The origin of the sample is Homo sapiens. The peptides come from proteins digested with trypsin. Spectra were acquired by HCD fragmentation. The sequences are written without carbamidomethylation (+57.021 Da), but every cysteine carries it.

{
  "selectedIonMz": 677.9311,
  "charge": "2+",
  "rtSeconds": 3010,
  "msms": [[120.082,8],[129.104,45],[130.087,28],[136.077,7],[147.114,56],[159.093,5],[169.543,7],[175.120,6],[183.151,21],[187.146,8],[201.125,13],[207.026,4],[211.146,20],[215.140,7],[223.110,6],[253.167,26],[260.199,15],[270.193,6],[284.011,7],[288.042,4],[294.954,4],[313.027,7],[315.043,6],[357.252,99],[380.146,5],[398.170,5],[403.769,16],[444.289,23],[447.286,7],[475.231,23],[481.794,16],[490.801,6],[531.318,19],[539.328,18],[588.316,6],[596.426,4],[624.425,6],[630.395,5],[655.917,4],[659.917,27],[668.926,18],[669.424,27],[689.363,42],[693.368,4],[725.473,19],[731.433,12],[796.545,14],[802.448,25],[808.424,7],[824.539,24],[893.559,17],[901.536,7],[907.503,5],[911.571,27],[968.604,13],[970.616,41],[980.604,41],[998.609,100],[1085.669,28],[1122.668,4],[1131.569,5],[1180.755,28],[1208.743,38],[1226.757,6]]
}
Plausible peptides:
1. LRLAGLTVSSPLK (very high)
Precursor error: +9.8 ppm; Explained intensity: 77%; Order not shown by the fragments: L1-R2, L3-A4, G5-L6
Matched peaks:
m/z 147.114: y1
m/z 260.199: y2
m/z 357.252: y3
m/z 444.289: y4
m/z 531.318: y5
m/z 630.395: y6
m/z 731.433: y7
m/z 901.536: y9
m/z 1085.669: y11
m/z 270.193: b2
m/z 624.425: b6
m/z 725.473: b7
m/z 824.539: b8
m/z 911.571: b9
m/z 998.609: b10
m/z 1208.743: b12
m/z 129.104: y1-H2O
m/z 130.087: y1-NH3
m/z 253.167: b2-NH3
m/z 403.769: b8-H2O++
m/z 893.559: b9-H2O
m/z 447.286: b9-H2O++
m/z 980.604: b10-H2O
m/z 490.801: b10-H2O++
m/z 539.328: b11-H2O++
m/z 596.426: a6
m/z 796.545: a8
m/z 970.616: a10
m/z 1180.755: a12
m/z 668.926: precursor-H2O++
m/z 669.424: precursor-NH3++
m/z 183.151: PL-CO internal
m/z 187.146: LT-CO internal
m/z 201.125: TV internal
m/z 211.146: PL internal
m/z 215.140: LT internal